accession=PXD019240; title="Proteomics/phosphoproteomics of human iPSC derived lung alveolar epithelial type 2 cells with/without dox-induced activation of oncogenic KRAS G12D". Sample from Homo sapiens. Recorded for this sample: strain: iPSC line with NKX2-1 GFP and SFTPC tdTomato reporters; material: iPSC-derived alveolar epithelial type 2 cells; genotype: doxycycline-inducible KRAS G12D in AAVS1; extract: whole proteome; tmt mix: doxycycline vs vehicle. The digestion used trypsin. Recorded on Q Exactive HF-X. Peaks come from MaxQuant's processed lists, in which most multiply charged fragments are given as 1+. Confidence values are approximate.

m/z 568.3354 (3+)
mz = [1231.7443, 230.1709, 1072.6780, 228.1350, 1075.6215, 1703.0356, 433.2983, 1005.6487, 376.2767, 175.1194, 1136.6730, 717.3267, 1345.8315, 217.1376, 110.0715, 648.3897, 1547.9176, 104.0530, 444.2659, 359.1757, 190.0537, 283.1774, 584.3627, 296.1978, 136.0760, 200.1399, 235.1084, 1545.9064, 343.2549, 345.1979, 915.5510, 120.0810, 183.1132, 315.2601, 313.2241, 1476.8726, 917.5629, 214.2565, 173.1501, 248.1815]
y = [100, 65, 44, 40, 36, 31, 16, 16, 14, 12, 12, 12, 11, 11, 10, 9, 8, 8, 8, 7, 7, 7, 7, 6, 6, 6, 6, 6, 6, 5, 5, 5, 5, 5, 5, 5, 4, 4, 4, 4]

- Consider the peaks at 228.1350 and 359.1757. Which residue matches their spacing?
  The residue matching the gap of 131.0407 is methionine (M), residue mass 131.0405.

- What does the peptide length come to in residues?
  Residues: 12.

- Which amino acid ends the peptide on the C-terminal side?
  It is lysine (K).

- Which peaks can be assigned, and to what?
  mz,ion
104.05,immonium M
200.14,a3
228.14,b3
230.17,intact tag
359.18,b4
376.28,y1
433.30,y2
584.36,internal-PEK(tmt)
648.39,y4
1005.65,y5
1231.74,y7

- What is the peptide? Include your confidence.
  GGIMLPEK(tmt)SQGK(tmt) (very high)

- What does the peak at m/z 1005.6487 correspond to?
  The identity of the m/z 1005.6487 peak is y5: the last 5 residues (KSQGK), charge 1+.

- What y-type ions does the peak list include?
  y1, y2, y4, y5 and y7.